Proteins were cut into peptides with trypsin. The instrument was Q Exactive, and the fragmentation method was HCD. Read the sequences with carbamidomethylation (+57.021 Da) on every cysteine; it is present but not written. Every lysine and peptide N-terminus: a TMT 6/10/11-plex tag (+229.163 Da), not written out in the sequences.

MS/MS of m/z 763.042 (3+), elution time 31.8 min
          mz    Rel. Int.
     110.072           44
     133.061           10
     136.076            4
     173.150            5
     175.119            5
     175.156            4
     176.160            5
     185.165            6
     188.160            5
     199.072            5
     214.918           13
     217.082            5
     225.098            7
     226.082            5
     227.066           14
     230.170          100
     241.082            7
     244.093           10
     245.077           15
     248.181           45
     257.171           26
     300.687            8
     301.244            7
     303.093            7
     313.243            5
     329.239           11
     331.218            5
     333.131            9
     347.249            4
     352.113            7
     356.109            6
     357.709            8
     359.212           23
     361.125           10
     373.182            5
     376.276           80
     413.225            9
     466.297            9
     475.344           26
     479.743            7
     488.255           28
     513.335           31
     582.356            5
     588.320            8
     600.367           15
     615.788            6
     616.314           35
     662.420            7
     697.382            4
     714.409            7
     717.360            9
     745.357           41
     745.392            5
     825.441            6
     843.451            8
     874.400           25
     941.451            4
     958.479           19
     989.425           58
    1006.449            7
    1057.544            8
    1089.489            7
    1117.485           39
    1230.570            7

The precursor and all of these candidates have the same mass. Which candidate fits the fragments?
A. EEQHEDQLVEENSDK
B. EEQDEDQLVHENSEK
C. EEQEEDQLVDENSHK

Option C.

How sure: 99%
Peak annotations: y1 at 376.276, y2 at 513.335, y2++ at 257.171, y3 at 600.367, y3++ at 300.687, y4 at 714.409, y4++ at 357.709, y5 at 843.451, y6 at 958.479, y6++ at 479.743, y7 at 1057.544, b1 at 359.212, b2 at 488.255, b3 at 616.314, b4 at 745.357, b5 at 874.400, b6 at 989.425, b7 at 1117.485, b8 at 1230.570, y3-H2O at 582.356, y4-NH3 at 697.382, y5-H2O at 825.441, y5-H2O++ at 413.225, y6-NH3 at 941.451, a1 at 331.218, a3 at 588.320, a4 at 717.360, a7 at 1089.489, int. ED-CO at 217.082, int. SH at 225.098, int. ED-H2O at 227.066, int. DQ at 244.093, int. ED at 245.077, immonium H at 110.072, whole tag at 230.170